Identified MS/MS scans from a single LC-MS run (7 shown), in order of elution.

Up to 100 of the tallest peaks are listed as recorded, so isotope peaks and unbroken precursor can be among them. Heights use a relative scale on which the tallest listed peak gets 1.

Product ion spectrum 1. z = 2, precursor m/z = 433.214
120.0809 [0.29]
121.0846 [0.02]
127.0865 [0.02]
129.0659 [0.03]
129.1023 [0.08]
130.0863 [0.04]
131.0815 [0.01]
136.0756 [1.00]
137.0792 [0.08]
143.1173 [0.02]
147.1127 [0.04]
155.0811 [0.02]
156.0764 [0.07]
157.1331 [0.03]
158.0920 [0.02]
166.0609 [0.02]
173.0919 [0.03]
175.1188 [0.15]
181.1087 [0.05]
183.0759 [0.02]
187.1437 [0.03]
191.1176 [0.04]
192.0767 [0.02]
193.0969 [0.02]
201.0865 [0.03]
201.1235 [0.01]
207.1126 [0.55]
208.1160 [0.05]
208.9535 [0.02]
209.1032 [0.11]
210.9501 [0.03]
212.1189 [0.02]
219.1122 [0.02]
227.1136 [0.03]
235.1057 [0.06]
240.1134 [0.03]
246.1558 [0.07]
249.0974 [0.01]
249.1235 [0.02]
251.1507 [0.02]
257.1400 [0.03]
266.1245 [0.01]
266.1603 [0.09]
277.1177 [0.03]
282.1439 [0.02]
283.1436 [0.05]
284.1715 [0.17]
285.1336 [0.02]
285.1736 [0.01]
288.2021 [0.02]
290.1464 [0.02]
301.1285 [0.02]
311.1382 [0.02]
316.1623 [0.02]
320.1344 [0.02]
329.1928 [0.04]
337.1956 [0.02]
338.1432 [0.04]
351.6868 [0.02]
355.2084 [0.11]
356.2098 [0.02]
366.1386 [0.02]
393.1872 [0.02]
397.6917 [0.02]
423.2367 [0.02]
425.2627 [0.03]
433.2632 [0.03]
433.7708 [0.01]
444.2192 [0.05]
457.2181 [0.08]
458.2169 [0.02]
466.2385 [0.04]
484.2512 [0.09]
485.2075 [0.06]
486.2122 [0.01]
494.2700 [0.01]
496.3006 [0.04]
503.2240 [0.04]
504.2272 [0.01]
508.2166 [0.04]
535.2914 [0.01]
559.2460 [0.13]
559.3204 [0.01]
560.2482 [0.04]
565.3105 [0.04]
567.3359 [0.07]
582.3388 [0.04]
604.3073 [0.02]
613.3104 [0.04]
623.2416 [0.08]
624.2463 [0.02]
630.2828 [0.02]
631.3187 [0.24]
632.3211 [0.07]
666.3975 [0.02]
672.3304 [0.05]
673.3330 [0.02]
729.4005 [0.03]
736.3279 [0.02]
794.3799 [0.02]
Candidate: AYFEAHK
ID confidence: 98%
Calculated monoisotopic mass: 864.4130 Da
Bond coverage: 6 of 6
Peak annotations: 120.0809 [Imm-F], 121.0846 [Imm-F isotope], 129.1023 [y1-H2O], 130.0863 [y1-NH3], 136.0756 [Imm-Y], 137.0792 [Imm-Y isotope], 147.1127 [y1], 173.0919 [internal-EA-CO], 181.1087 [internal-AH-CO], 183.0759 [internal-EA-H2O], 201.0865 [internal-EA], 207.1126 [a2], 208.1160 [a2 isotope], 209.1032 [internal-AH], 235.1057 [b2], 249.1235 [internal-FE-CO], 266.1603 [y2-H2O], 277.1177 [internal-FE], 283.1436 [internal-YF-CO], 284.1715 [y2], 285.1736 [y2 isotope], 311.1382 [internal-YF], 316.1623 [y5^2+], 320.1344 [internal-EAH-H2O], 337.1956 [y3-H2O], 338.1432 [internal-EAH], 355.2084 [y3], 356.2098 [y3 isotope], 397.6917 [y6^2+], 466.2385 [y4-H2O], 484.2512 [y4], 613.3104 [y5-H2O], 631.3187 [y5], 632.3211 [y5 isotope], 794.3799 [y6]

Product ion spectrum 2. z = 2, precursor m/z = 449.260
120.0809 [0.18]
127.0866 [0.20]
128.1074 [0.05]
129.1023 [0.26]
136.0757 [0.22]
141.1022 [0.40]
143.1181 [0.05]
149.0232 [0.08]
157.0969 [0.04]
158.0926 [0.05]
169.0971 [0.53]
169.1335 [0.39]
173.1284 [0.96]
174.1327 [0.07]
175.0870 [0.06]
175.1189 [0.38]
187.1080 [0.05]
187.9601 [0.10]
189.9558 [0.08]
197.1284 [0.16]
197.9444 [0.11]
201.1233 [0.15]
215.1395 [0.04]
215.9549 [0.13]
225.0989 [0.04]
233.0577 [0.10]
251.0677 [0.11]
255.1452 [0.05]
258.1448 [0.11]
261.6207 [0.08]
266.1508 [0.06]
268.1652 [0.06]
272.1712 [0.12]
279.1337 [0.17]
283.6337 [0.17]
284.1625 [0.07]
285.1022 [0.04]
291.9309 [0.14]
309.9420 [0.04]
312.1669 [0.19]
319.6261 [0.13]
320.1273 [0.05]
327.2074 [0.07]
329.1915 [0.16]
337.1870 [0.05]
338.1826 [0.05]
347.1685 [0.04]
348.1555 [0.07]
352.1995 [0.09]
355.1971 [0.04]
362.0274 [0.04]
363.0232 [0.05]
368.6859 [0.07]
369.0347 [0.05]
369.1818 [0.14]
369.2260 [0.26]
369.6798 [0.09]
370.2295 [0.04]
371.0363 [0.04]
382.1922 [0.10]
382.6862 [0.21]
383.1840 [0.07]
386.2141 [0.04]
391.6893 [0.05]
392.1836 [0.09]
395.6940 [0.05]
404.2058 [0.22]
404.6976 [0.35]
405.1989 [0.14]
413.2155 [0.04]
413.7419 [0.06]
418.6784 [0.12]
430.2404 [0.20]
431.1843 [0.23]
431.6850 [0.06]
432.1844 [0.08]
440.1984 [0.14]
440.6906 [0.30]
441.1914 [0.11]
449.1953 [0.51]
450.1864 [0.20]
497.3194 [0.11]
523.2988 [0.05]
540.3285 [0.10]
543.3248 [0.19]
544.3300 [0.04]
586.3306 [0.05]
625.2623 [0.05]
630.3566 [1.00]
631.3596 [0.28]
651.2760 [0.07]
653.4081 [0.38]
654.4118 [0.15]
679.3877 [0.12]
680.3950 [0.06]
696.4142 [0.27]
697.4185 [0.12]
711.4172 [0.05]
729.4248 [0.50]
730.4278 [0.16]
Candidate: APVSITPGR
ID confidence: 98%
Calculated monoisotopic mass: 896.5080 Da
Bond coverage: 7 of 8
Peak annotations: 141.1022 [a2], 158.0926 [y1-NH3], 169.0971 [b2], 175.1189 [y1], 266.1508 [internal-PVS-H2O], 268.1652 [b3], 284.1625 [internal-PVS], 312.1669 [y3-NH3], 329.1915 [y3], 337.1870 [b4-H2O], 355.1971 [b4], 413.2155 [y4-NH3], 413.7419 [y8^2+], 430.2404 [y4], 543.3248 [y5], 544.3300 [y5 isotope], 630.3566 [y6], 631.3596 [y6 isotope], 711.4172 [y7-H2O], 729.4248 [y7], 730.4278 [y7 isotope]

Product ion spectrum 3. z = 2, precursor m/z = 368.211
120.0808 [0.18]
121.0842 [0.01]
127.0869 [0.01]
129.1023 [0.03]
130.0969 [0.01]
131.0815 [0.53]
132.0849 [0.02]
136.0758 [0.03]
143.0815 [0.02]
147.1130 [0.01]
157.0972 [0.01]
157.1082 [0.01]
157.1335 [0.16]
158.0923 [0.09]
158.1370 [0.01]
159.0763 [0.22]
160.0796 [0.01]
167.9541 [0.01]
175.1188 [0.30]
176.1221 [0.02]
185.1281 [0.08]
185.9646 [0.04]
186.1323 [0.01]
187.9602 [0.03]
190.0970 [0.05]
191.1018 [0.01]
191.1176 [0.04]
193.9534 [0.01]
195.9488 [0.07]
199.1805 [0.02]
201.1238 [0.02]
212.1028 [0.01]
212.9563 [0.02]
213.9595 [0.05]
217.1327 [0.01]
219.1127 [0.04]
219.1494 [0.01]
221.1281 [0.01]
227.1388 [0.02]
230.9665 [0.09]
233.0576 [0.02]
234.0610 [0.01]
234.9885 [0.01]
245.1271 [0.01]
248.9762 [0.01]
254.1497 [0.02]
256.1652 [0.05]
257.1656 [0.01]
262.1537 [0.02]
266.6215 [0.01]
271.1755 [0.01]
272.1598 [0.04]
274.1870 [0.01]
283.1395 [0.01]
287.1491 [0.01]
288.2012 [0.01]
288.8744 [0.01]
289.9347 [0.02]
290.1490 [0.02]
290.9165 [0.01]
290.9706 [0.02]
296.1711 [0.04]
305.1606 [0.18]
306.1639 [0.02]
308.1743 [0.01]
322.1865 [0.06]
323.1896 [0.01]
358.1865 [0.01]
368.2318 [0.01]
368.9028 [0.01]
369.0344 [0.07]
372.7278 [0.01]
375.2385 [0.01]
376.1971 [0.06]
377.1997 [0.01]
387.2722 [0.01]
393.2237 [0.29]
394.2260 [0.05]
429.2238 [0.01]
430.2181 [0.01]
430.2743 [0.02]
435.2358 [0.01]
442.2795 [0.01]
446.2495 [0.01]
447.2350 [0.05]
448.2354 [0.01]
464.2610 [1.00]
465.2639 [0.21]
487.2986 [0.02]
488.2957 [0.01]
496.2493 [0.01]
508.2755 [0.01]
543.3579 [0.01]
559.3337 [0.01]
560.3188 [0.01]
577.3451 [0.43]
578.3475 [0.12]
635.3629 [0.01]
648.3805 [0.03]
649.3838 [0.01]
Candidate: SAIAAFR
ID confidence: 99%
Calculated monoisotopic mass: 734.4075 Da
Bond coverage: 6 of 6
Peak annotations: 120.0808 [Imm-F], 121.0842 [Imm-F isotope], 131.0815 [a2], 132.0849 [a2 isotope], 143.0815 [internal-AA], 157.1082 [y1-H2O], 157.1335 [internal-AI-CO], 158.0923 [y1-NH3], 158.1370 [internal-AI-CO isotope], 159.0763 [b2], 160.0796 [b2 isotope], 175.1188 [y1], 176.1221 [y1 isotope], 185.1281 [internal-AI], 186.1323 [internal-AI isotope], 191.1176 [internal-AF-CO], 219.1127 [internal-AF], 254.1497 [b3-H2O], 256.1652 [internal-AIA], 257.1656 [internal-AIA isotope], 272.1598 [b3], 290.1490 [internal-AAF], 305.1606 [y2-NH3], 306.1639 [y2-NH3 isotope], 322.1865 [y2], 323.1896 [y2 isotope], 376.1971 [y3-NH3], 377.1997 [y3-NH3 isotope], 393.2237 [y3], 394.2260 [y3 isotope], 446.2495 [y4-H2O], 447.2350 [y4-NH3], 448.2354 [y4-NH3 isotope], 464.2610 [y4], 465.2639 [y4 isotope], 560.3188 [y5-NH3], 577.3451 [y5], 578.3475 [y5 isotope], 648.3805 [y6], 649.3838 [y6 isotope]

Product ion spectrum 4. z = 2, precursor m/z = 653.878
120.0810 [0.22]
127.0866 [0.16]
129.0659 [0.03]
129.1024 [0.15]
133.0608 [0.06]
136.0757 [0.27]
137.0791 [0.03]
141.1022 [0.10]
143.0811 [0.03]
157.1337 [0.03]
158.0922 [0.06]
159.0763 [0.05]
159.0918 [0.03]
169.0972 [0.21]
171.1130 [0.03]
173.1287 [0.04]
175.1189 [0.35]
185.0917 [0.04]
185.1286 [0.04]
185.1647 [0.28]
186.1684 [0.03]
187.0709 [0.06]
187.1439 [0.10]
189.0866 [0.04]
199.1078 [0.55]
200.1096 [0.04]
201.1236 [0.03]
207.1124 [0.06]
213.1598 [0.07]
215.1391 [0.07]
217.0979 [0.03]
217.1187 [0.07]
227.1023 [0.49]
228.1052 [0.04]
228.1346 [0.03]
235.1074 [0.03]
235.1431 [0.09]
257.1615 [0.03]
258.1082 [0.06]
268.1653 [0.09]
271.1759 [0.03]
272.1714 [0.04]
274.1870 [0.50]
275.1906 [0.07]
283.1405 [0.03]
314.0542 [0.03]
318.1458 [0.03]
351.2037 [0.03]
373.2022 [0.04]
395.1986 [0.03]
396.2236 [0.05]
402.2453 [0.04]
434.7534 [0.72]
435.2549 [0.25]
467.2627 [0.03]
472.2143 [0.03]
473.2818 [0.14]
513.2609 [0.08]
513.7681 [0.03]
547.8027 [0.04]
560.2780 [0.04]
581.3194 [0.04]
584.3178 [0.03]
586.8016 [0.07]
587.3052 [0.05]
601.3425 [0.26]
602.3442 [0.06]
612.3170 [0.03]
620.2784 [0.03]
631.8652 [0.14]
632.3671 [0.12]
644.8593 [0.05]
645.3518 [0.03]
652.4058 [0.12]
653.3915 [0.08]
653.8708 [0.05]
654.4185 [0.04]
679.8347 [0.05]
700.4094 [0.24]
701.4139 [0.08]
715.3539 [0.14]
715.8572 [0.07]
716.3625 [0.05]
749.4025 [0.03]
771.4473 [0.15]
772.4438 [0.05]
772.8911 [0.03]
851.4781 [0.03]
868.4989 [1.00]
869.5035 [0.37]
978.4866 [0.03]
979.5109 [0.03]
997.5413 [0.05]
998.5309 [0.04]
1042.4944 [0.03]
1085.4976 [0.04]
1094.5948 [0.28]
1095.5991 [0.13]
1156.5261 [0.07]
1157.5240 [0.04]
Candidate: LVPEPAVQAQVR
ID confidence: 99%
Calculated monoisotopic mass: 1305.7405 Da
Bond coverage: 10 of 11
Peak annotations: 141.1022 [internal-PA-CO], 158.0922 [y1-NH3], 169.0972 [internal-PA], 171.1130 [internal-AV], 175.1189 [y1], 185.1647 [a2], 186.1684 [a2 isotope], 199.1078 [internal-PE-CO], 200.1096 [internal-PE-CO isotope], 213.1598 [b2], 227.1023 [internal-PE], 228.1052 [internal-PE isotope], 228.1346 [internal-VQ], 257.1615 [y2-NH3], 268.1653 [internal-PAV], 274.1870 [y2], 275.1906 [y2 isotope], 396.2236 [internal-PAVQ], 402.2453 [y3], 434.7534 [y8^2+], 435.2549 [y8^2+ isotope], 467.2627 [internal-PAVQA], 473.2818 [y4], 547.8027 [y10^2+], 584.3178 [y5-NH3], 601.3425 [y5], 602.3442 [y5 isotope], 700.4094 [y6], 701.4139 [y6 isotope], 771.4473 [y7], 772.4438 [y7 isotope], 851.4781 [y8-NH3], 868.4989 [y8], 869.5035 [y8 isotope], 997.5413 [y9], 1094.5948 [y10], 1095.5991 [y10 isotope]

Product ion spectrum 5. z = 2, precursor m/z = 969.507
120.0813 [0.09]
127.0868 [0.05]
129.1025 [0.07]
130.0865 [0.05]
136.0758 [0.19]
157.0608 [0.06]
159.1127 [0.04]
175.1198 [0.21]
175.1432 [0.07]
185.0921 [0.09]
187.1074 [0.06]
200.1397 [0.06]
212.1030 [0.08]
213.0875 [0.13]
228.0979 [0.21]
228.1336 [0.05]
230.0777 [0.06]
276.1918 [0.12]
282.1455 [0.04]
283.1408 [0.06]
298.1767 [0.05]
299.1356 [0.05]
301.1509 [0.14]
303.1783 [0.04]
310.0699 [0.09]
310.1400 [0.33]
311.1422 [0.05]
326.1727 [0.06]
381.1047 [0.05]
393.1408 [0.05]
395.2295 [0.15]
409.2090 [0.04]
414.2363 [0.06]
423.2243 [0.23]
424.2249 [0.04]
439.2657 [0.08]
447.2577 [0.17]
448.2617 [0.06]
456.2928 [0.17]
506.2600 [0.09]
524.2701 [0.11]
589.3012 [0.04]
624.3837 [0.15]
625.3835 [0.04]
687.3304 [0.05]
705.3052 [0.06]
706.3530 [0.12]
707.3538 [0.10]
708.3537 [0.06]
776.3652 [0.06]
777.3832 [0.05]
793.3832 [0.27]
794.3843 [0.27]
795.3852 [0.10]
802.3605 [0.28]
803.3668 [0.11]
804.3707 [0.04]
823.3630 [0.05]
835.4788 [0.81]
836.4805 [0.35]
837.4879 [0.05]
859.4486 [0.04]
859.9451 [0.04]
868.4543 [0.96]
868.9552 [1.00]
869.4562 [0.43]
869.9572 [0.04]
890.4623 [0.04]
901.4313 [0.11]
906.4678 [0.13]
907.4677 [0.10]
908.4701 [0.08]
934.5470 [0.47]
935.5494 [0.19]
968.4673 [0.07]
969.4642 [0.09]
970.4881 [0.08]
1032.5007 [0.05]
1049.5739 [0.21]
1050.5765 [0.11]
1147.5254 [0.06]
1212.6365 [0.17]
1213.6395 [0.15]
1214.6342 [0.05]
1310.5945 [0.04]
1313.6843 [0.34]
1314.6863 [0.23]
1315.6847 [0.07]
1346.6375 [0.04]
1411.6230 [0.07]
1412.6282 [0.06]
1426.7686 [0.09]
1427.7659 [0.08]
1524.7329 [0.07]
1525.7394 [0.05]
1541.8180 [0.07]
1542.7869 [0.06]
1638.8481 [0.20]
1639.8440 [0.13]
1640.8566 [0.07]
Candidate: TTPPDITYDVPNPAPALR
ID confidence: 90%
Calculated monoisotopic mass: 1936.9894 Da
Bond coverage: 11 of 17
Peak annotations: 136.0758 [Imm-Y], 175.1198 [y1], 185.0921 [b2-H2O], 212.1030 [internal-PN], 213.0875 [internal-PD], 282.1455 [b3-H2O], 283.1408 [internal-NPA], 310.1400 [internal-PPD], 311.1422 [internal-PPD isotope], 326.1727 [internal-PDI], 423.2243 [internal-PPDI], 424.2249 [internal-PPDI isotope], 439.2657 [y4-NH3], 456.2928 [y4], 524.2701 [internal-PPDIT], 624.3837 [y6], 625.3835 [y6 isotope], 687.3304 [internal-PPDITY], 705.3052 [internal-PDITYD], 835.4788 [y8], 836.4805 [y8 isotope], 837.4879 [y8 2nd isotope], 859.4486 [y16-H2O^2+], 859.9451 [y16-H2O^2+ isotope], 868.4543 [y16^2+], 868.9552 [y16^2+ isotope], 869.4562 [y16^2+ 2nd isotope], 869.9572 [y16^2+ 3rd isotope], 934.5470 [y9], 935.5494 [y9 isotope], 1049.5739 [y10], 1050.5765 [y10 isotope], 1212.6365 [y11], 1213.6395 [y11 isotope], 1214.6342 [y11 2nd isotope], 1313.6843 [y12], 1314.6863 [y12 isotope], 1315.6847 [y12 2nd isotope], 1426.7686 [y13], 1427.7659 [y13 isotope], 1638.8481 [y15], 1639.8440 [y15 isotope], 1640.8566 [y15 2nd isotope]

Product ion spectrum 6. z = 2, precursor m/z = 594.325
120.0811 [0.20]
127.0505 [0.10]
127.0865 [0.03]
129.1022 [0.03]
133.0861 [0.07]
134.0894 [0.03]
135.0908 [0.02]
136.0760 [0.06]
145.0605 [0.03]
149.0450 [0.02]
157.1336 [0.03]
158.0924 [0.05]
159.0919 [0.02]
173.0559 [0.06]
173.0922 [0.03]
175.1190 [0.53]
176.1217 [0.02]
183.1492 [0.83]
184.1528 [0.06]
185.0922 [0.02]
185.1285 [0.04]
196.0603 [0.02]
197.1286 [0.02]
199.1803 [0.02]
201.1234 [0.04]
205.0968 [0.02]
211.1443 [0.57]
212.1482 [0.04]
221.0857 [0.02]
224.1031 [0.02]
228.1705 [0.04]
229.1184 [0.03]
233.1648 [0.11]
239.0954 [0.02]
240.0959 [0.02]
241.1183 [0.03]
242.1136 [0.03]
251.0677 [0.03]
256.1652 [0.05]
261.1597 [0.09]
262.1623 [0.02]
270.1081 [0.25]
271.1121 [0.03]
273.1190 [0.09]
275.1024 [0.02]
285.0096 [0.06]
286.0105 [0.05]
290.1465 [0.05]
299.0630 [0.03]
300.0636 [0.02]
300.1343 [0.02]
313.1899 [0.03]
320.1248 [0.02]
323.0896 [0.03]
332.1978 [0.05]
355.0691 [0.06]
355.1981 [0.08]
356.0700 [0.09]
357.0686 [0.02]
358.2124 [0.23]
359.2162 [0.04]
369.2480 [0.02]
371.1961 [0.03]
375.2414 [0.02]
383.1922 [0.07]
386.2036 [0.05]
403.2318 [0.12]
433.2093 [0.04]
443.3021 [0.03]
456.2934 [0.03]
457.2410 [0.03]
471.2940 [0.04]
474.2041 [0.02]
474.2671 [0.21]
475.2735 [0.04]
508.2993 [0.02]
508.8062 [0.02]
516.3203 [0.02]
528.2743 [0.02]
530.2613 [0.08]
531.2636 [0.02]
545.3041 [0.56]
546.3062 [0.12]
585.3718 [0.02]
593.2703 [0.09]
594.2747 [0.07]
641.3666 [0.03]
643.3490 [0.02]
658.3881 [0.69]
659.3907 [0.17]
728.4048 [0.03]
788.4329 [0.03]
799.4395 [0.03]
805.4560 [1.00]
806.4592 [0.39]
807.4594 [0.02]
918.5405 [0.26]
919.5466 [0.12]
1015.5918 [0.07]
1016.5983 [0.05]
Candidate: GDPLFLAALDR
ID confidence: 99%
Calculated monoisotopic mass: 1186.6346 Da
Bond coverage: 9 of 10
Peak annotations: 120.0811 [Imm-F], 145.0605 [a2], 157.1336 [internal-LA-CO], 158.0924 [y1-NH3], 173.0559 [b2], 175.1190 [y1], 176.1217 [y1 isotope], 183.1492 [internal-PL-CO], 184.1528 [internal-PL-CO isotope], 185.1285 [internal-LA], 201.1234 [internal-LD-CO], 211.1443 [internal-PL], 212.1482 [internal-PL isotope], 229.1184 [internal-LD], 233.1648 [internal-LF-CO], 242.1136 [a3], 256.1652 [internal-LAA], 261.1597 [internal-LF], 262.1623 [internal-LF isotope], 270.1081 [b3], 271.1121 [b3 isotope], 273.1190 [y2-NH3], 290.1465 [y2], 332.1978 [internal-FLA], 355.1981 [a4], 358.2124 [internal-PLF], 359.2162 [internal-PLF isotope], 369.2480 [internal-LAAL], 383.1922 [b4], 386.2036 [y3-NH3], 403.2318 [y3], 457.2410 [y4-NH3], 471.2940 [internal-PLFL], 474.2671 [y4], 475.2735 [y4 isotope], 508.2993 [y9^2+], 528.2743 [y5-NH3], 530.2613 [b5], 531.2636 [b5 isotope], 545.3041 [y5], 546.3062 [y5 isotope], 641.3666 [y6-NH3], 643.3490 [b6], 658.3881 [y6], 659.3907 [y6 isotope], 788.4329 [y7-NH3], 805.4560 [y7], 806.4592 [y7 isotope], 807.4594 [y7 2nd isotope], 918.5405 [y8], 919.5466 [y8 isotope], 1015.5918 [y9], 1016.5983 [y9 isotope]

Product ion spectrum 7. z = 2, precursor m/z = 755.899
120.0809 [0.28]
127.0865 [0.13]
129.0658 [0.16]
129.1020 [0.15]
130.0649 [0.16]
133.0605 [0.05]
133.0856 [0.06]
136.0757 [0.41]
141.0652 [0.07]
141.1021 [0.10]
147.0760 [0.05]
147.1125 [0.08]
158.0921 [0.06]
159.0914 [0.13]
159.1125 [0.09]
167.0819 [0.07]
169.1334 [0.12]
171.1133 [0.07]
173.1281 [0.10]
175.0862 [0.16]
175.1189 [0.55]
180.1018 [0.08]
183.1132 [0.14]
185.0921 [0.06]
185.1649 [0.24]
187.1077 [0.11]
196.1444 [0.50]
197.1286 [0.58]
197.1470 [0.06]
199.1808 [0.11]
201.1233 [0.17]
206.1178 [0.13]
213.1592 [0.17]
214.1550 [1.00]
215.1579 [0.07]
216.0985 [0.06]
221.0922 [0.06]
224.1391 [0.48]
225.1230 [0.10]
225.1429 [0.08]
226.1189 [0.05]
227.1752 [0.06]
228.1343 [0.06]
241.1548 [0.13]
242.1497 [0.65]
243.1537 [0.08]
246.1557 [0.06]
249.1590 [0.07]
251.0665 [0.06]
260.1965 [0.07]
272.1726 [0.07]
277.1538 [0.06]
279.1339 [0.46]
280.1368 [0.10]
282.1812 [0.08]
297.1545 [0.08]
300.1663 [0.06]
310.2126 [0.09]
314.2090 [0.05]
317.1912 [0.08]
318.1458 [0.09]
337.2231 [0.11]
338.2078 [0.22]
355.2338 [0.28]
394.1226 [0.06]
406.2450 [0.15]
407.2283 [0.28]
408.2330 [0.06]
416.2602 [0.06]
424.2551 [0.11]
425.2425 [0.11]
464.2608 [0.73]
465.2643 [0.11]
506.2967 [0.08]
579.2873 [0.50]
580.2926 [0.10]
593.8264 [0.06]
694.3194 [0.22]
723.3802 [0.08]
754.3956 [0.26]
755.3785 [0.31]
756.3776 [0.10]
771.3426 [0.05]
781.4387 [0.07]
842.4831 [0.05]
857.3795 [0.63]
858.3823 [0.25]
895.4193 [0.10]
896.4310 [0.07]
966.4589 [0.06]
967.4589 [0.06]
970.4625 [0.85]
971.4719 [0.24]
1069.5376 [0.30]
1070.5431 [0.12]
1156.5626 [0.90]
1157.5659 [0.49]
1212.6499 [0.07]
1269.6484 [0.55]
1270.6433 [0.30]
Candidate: QLISVLYDDFAAR
ID confidence: 99%
Calculated monoisotopic mass: 1509.7827 Da
Bond coverage: 11 of 12
Peak annotations: 120.0809 [Imm-F], 136.0757 [Imm-Y], 158.0921 [y1-NH3], 159.1125 [internal-SV-CO], 173.1281 [internal-IS-CO], 175.1189 [y1], 183.1132 [internal-IS-H2O], 185.1649 [internal-VL-CO], 187.1077 [internal-SV], 199.1808 [internal-LI-CO], 201.1233 [internal-IS], 213.1592 [internal-VL], 214.1550 [a2], 215.1579 [a2 isotope], 224.1391 [b2-H2O], 225.1230 [b2-NH3], 225.1429 [b2-H2O isotope], 227.1752 [internal-LI], 242.1497 [b2], 243.1537 [b2 isotope], 246.1557 [y2], 249.1590 [internal-LY-CO], 277.1538 [internal-LY], 300.1663 [y3-NH3], 314.2090 [internal-LIS], 317.1912 [y3], 337.2231 [b3-H2O], 338.2078 [b3-NH3], 355.2338 [b3], 394.1226 [internal-YDD], 424.2551 [b4-H2O], 425.2425 [b4-NH3], 464.2608 [y4], 465.2643 [y4 isotope], 579.2873 [y5], 580.2926 [y5 isotope], 694.3194 [y6], 857.3795 [y7], 858.3823 [y7 isotope], 970.4625 [y8], 971.4719 [y8 isotope], 1069.5376 [y9], 1070.5431 [y9 isotope], 1156.5626 [y10], 1157.5659 [y10 isotope], 1269.6484 [y11], 1270.6433 [y11 isotope]

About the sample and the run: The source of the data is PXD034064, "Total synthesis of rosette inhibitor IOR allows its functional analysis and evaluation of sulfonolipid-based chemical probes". The study examines the function and protein binding partners of the bacterial sulfonolipid IOR-1A, an inhibitor of rosette formation in the choanoflagellate Salpingoeca rosetta. Synthetic photoaffinity IOR probes were applied to live cells or lysates of S. rosetta and of the bacteria Algoriphagus machipongonensis and Echinicola pacifica. After UV crosslinking, probe-bound proteins were enriched and identified by chemical proteomics. Photoaffinity probe (7.5 µM) labelling with UV crosslinking, then click chemistry to biotin-TAMRA. Streptavidin enrichment with on-bead trypsin/Lys-C digestion, or in-gel digestion. Nano-LC on a 50 cm C18 column, DDA on Q Exactive Plus/HF. Peptides were produced with trypsin as the protease.